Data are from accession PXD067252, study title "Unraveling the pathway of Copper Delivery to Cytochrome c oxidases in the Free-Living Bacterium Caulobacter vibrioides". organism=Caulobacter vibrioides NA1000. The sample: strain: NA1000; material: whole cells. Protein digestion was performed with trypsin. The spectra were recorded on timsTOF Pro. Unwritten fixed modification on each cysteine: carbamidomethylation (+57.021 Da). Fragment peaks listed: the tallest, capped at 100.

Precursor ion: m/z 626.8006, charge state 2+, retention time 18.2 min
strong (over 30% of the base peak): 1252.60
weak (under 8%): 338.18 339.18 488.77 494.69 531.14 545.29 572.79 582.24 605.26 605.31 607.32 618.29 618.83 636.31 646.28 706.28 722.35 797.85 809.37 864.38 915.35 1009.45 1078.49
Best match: SRAESDAFVDR - good
Modified residues: none | Formula: C51H81N17O20 | Mass error: +1.8 ppm | Share of listed intensity explained: 14% | Bond coverage: 6 of 10 | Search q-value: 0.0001 | From protein: Ribosomal-protein-alanine acetyltransferase (CCNA_00213, A0A0H3C318) | Residues: 38-48 | Species: Caulobacter vibrioides | Observed mass: 1251.587 Da | Order not fixed by the main ion series: S1-R2, A3-E4, A7-F8, V9-D10
Fragment ions: 607.32 -> y5, 618.29 -> parent-NH3^2+, 646.28 -> b6, 722.35 -> y6, 809.37 -> y7, 864.38 -> b8, 1009.45 -> y9, 1078.49 -> b10